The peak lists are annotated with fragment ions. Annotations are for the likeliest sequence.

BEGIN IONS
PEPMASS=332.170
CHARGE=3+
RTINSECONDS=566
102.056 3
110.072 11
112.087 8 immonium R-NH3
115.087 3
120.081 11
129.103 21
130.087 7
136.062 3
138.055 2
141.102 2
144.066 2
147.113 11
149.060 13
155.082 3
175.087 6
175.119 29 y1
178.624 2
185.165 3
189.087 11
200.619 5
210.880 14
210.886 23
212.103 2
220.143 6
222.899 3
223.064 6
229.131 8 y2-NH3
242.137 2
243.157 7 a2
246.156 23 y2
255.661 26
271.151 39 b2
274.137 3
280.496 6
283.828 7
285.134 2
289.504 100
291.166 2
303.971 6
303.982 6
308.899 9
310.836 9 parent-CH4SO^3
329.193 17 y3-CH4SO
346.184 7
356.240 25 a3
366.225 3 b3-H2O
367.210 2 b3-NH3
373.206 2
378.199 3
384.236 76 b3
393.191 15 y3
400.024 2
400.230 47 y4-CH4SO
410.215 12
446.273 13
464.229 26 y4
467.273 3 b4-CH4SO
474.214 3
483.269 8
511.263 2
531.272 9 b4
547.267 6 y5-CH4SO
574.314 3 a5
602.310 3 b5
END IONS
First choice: RNLM(+15.99)AM(+15.99)AR, probability 99%
Explained intensity: 48%
Bond coverage: 6 of 7
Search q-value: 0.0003
Protein: Synaptic vesicle membrane protein VAT-1 homolog (Vat1, Q62465)
Position in protein: 309-316
Organism: Mus musculus
Neutral mass: 993.488 Da
Stretches of unproven order: R1-N2

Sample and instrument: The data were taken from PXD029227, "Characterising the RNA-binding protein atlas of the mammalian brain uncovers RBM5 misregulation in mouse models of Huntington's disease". Biological source: Mus musculus. Conditions of this sample: material: brain hemisphere dissociated cells; genotype: wild type (R6/2 littermate); treatment: UV cross-linked (254 nm); extract: oligo(dT) pull-down of RNA-bound peptides; method: Q Exactive HF, C18 nanoLC, DDA. Enzymatic digestion was performed using trypsin. Ion dissociation was performed by HCD.